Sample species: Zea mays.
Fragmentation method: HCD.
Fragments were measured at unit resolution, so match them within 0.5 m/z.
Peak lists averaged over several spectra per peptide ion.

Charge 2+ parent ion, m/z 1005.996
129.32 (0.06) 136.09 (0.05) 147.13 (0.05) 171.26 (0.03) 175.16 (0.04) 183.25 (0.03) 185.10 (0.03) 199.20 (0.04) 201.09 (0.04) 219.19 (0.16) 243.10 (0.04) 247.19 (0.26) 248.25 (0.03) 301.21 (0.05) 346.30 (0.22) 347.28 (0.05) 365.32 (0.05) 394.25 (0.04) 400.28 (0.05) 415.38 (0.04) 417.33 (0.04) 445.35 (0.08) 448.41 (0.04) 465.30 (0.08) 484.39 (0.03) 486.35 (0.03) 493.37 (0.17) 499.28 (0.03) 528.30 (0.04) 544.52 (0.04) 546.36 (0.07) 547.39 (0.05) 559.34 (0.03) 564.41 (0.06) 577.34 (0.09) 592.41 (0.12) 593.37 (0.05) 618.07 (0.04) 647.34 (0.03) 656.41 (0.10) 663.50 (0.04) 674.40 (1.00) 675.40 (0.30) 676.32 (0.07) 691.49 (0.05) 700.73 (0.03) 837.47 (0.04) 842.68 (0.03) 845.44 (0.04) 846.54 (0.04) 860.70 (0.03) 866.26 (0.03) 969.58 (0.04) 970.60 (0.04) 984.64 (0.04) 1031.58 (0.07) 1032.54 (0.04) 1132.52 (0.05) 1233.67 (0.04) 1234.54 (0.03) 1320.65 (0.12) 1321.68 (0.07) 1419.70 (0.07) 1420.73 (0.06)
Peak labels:
147.13: y1 +K
365.32: y3 +SM
577.34: y5 +PD
674.40: y6 +P
846.54: y8 +GD
1031.58: y10 +GQ
1132.52: y11 +T
1233.67: y12 +T
1320.65: y13 +S
1419.70: y14 +V
247.19: b2 +FV
346.30: b3 +V
493.37: b4 +F
592.41: b5 +V
691.49: b6 +V
559.34: y5-H2O
656.41: y6-H2O
219.19: a2
465.30: a4
564.41: a5
663.50: a6
593.37: b5 M+1
675.40: y6 M+1
1032.54: y10 M+1
1234.54: y12 M+1
1321.68: y13 M+1
1420.73: y14 M+1
Proposed peptide: FVVFVVSTTGQGDPPDSMK [confident, 99%]
Molecular formula: C90H139N21O29S
Theoretical neutral mass: 2009.9768 Da
Intensity explained: 69%
Bond coverage: 13 of 18